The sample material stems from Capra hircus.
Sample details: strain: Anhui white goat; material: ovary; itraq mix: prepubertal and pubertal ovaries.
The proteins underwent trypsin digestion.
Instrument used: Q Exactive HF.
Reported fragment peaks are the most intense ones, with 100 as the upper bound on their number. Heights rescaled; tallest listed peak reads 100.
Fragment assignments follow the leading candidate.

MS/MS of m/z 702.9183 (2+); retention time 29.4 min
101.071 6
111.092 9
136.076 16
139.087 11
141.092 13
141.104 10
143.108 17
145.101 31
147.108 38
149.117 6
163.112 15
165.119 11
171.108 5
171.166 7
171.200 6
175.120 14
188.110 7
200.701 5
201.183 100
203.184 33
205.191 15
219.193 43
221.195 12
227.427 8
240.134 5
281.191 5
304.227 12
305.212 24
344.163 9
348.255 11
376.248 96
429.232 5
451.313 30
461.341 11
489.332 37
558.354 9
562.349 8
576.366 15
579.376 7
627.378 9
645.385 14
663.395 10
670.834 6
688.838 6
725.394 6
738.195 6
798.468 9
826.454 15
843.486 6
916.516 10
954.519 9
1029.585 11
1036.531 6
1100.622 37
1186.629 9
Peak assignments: 451.31 -> y1, 579.38 -> y2, 916.52 -> y5, 1029.59 -> y6, 376.25 -> b1, 489.33 -> b2, 576.37 -> b3, 663.40 -> b4, 826.45 -> b5, 954.52 -> b6, 562.35 -> y2-NH3, 558.35 -> b3-H2O, 645.39 -> b4-H2O, 348.26 -> a1, 461.34 -> a2, 798.47 -> a5, 101.07 -> Q immonium, 136.08 -> Y immonium, 305.21 -> whole tag
First choice: [+304.2054]-ALSSYQK[+304.2054] [99%]
Chemical formula: C49[13C]14H105N15[15N]2O18 | Theoretical neutral mass: 1403.8234 Da | Precursor mass error: -1.0 ppm